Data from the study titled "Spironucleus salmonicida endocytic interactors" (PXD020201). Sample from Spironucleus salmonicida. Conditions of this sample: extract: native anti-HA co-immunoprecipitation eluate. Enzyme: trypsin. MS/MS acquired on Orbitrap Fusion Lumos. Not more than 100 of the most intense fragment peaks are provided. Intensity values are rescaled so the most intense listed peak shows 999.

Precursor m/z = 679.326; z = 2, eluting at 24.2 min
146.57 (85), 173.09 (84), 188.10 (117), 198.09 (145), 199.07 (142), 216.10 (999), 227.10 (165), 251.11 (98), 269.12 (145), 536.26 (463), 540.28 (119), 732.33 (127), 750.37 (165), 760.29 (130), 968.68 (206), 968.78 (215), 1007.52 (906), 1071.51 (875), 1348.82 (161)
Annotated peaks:
732.33	y5
1071.51	y8
536.26	y8 2+
216.10	b2
540.28	y4-CH4SO
1007.52	y8-CH4SO
198.09	b2-H2O
199.07	b2-NH3
269.12	b3-H2O
188.10	a2
173.09	int. TA
227.10	int. PE
Ranked matches: {"NTAPEIQYFM[+15.9949]K": "90%"}
Bonds covered: 3 of 10